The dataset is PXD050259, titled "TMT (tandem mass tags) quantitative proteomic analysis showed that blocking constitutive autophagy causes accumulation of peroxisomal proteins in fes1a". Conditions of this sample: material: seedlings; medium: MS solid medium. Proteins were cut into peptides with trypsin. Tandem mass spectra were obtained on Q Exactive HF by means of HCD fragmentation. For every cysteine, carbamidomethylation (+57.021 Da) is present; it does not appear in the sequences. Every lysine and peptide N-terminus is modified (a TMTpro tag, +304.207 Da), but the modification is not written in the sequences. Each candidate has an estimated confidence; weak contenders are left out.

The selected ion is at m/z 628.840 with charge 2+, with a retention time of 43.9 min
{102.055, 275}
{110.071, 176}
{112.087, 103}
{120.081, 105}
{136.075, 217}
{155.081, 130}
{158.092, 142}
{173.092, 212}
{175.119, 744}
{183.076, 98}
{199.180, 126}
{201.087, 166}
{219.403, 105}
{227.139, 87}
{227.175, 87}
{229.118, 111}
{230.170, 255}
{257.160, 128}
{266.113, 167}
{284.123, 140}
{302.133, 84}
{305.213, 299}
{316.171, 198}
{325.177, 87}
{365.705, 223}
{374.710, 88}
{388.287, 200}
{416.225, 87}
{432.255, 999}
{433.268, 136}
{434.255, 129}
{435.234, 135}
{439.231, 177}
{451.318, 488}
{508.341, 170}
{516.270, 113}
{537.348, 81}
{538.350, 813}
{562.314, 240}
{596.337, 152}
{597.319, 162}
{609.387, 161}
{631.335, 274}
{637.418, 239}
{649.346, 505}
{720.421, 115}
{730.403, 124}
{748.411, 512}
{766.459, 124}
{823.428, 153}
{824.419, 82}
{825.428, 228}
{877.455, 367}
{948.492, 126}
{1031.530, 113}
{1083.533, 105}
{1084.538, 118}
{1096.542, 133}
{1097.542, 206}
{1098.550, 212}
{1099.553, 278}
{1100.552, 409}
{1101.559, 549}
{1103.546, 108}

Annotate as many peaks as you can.
y1 175.12; y4 432.26; y7 823.43; b1 434.26; b2 597.32; b4 825.43; y1-NH3 158.09; y2-NH3 257.16; immonium E 102.06; immonium R-NH3 112.09; immonium Y 136.08; whole tag 305.21

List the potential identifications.
* EYIDSAVR 0.90
Likely co-fragmented peptide: QESVEATAEVSK, charge 3, m/z 629.35; its peaks: y1 451.32; y2 538.35; b2 562.31; y3 637.42; b3 649.35; b4 748.41; y4 766.46; b5 877.46; b6 948.49